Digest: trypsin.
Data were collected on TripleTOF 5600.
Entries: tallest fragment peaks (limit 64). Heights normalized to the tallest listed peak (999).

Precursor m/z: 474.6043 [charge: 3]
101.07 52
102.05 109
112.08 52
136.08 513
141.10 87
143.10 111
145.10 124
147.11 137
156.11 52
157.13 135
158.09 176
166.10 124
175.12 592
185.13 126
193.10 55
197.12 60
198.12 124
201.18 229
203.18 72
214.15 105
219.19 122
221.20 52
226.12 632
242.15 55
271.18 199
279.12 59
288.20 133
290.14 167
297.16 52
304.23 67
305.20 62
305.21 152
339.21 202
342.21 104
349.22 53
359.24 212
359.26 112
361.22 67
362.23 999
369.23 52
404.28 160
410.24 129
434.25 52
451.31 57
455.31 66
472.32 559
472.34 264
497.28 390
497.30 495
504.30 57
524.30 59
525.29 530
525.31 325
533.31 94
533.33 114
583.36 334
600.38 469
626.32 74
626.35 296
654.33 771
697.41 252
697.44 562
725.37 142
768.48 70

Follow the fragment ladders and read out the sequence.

Precursor m/z = 474.6043, charge = 3+, neutral mass = 1420.791 Da.

Reading the y ions from the C-terminus, with water plus a proton (19.018) as the start:
y1 175.12: +156.10 = R
y2 288.20: +113.08 = L/I
y3 359.24: +71.04 = A
y4 472.32: +113.08 = L/I
y5 600.38: +128.06 = Q
y6 697.44: +97.06 = P
y7 768.48: +71.04 = A
Last y -> MH+ (whole peptide): 653.32 = a gap (residues unknown)

The b series is read from the N-terminus and starts from a proton (1.007):
b1 362.23: +361.22 = G with the terminal +304.21
b2 525.31: +163.08 = Y
b3 654.33: +129.02 = E
b4 725.37: +71.04 = A

The matched peptide is [iTRAQ8plex]-GYEAPQIALR, calculated mass 1420.798 Da. Telling L from I takes more than these masses.

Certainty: very strong, 99%
Fragment ions: 101.07 [immonium Q]; 102.05 [immonium E]; 136.08 [immonium Y]; 157.13 [int IA-CO]; 158.09 [y1-NH3]; 175.12 [y1]; 185.13 [int IA]; 198.12 [int PQ-CO]; 214.15 [int QI-CO]; 226.12 [int PQ]; 242.15 [int QI]; 271.18 [y2-NH3]; 288.20 [y2]; 305.21 [tag ion]; 342.21 [y3-NH3]; 349.22 [y6(2+)]; 359.24 [y3]; 362.23 [b1]; 410.24 [int APQI]; 472.32 [y4]; 497.30 [a2]; 525.31 [b2]; 583.36 [y5-NH3]; 600.38 [y5]; 626.35 [a3]; 654.33 [b3]; 697.44 [y6]; 725.37 [b4]; 768.48 [y7]